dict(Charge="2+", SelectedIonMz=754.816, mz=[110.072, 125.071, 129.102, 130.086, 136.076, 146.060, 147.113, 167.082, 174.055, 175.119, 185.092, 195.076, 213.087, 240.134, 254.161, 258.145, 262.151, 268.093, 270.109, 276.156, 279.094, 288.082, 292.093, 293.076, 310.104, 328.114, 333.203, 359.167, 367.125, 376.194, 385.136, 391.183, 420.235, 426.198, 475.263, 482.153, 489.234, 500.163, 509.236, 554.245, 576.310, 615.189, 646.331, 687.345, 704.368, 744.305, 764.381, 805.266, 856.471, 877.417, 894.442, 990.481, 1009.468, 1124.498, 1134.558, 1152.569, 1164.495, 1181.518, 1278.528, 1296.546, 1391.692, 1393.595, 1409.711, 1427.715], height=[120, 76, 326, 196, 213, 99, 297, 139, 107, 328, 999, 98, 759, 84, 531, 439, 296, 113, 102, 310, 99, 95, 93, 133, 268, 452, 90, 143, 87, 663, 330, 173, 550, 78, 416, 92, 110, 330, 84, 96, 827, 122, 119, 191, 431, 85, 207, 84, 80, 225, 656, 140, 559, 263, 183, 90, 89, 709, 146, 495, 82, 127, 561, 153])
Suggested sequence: DPDGDDW(+3.99)QTVNSR [90%]
Mods: oxidation to kynurenine on W7 | Molecular formula: C60H89N19O27 | Theoretical neutral mass: 1507.6175 Da | Intensity explained: 62% | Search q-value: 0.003
Explained peaks: 185.09 -> a2, 576.31 -> y5, 213.09 -> b2, 1181.52 -> y10, 376.19 -> y3, 894.44 -> y7, 1009.47 -> y8, 1296.55 -> y11, 328.11 -> b3, 704.37 -> y6, 475.26 -> y4, 385.14 -> b4, 500.16 -> b5, 175.12 -> y1, 262.15 -> y2, 310.10 -> b3-H2O, 1124.50 -> y9, 877.42 -> y7-NH3, 687.35 -> y6-NH3, 1278.53 -> y11-H2O, 359.17 -> y3-NH3, 1393.60 -> y12, 615.19 -> b6, 270.11 -> PDG internal, 195.08 -> b2-H2O, 288.08 -> DGD internal, 482.15 -> b5-H2O, 1164.50 -> y10-NH3, 367.13 -> b4-H2O, 805.27 -> b7

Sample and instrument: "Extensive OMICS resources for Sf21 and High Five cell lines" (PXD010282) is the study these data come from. The study's record names Spodoptera frugiperda and Trichoplusia ni. Conditions of this sample: strain: Sf21; material: cells; extract: tryptic peptides, high pH reversed-phase prefractionated; method: MaxQuant Andromeda peak list, HCD FTMS. Digestion protease: trypsin. These are deconvoluted peaks, so an ion of higher charge, the precursor included, can appear at its 1+ m/z.